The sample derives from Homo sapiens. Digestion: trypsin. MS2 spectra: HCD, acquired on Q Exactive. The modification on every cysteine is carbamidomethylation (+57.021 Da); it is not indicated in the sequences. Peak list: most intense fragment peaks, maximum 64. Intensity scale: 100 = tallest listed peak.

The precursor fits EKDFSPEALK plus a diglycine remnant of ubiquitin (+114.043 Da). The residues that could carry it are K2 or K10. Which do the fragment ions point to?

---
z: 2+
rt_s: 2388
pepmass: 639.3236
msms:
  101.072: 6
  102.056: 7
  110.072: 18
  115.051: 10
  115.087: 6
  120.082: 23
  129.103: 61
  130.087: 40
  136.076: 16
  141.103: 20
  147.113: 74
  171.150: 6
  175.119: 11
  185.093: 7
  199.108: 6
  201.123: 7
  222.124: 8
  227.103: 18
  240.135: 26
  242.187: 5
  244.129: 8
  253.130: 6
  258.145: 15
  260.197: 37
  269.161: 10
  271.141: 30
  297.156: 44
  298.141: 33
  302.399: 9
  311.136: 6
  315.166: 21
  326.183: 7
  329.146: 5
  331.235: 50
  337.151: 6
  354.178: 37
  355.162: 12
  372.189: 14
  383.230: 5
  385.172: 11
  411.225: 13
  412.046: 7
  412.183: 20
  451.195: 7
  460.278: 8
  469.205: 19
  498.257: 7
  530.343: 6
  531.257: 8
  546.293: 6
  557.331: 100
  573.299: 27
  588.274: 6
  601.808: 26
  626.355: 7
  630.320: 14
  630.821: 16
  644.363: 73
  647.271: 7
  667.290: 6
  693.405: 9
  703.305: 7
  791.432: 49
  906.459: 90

On the basis of y1 at 147.113, y5 at 557.331 and y8 at 906.459, the site that fits is K2, not K10. It is on K2, making the peptide EK(+114.04)DFSPEALK.

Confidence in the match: secure, 99%
Annotation: 102.056 = a1, 120.082 = imm(F), 129.103 = y1-H2O, 130.087 = y1-NH3, 147.113 = y1, 185.093 = internal SP, 199.108 = internal PE-CO, 227.103 = internal PE, 242.187 = y2-H2O, 260.197 = y2, 298.141 = internal PEA, 331.235 = y3, 354.178 = b2-H2O, 355.162 = b2-NH3, 372.189 = b2, 385.172 = internal SPEA, 411.225 = internal PEAL, 460.278 = y4, 469.205 = b3-H2O, 557.331 = y5, 626.355 = y6-H2O, 630.320 = parent-H2O++, 630.821 = parent-H2O++ isotope, 644.363 = y6, 703.305 = b5-H2O, 791.432 = y7, 906.459 = y8